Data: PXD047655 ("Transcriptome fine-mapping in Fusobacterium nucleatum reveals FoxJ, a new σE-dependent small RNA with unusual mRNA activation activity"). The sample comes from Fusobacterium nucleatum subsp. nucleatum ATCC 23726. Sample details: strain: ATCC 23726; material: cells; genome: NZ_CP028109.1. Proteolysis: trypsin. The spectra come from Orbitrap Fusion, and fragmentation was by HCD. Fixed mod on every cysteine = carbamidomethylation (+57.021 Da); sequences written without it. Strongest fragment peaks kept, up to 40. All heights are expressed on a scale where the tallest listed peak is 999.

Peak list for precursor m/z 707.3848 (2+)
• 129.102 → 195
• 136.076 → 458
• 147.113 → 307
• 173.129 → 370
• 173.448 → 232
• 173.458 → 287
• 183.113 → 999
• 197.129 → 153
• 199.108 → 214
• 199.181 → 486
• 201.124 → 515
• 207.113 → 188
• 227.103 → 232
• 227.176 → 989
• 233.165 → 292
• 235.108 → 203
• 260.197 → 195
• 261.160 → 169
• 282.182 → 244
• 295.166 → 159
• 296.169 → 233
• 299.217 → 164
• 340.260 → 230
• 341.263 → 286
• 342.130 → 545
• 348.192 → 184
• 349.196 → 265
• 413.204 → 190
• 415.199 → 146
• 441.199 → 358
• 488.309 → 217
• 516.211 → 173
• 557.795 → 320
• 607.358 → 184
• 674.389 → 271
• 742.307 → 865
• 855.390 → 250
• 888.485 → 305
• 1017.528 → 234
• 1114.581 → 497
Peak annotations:
147.113,y1
260.197,y2
488.309,y4
674.389,y5
888.485,y7
1017.528,y8
1114.581,y9
557.795,y9²⁺
201.124,b2
129.102,y1-H2O
183.113,b2-H2O
282.182,b3-H2O
173.129,a2
342.130,int(PED)
415.199,int(WDI)
441.199,int(VPED)
516.211,int(DVWD)
742.307,int(PEDVWD)
Best hit: VTVPEDVWDIIK - confident
Formula: C66H104N14O20; Mass error: -0.1 ppm; Intensity explained: 53%; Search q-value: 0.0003; From protein: Uncharacterized protein (HMPREF0397_0142, D5RAA7); Position in protein: 6-17; Species: Fusobacterium nucleatum; Observed mass: 1412.755 Da; Order not fixed by the main ion series: V1-T2, D6-V7, D9-I10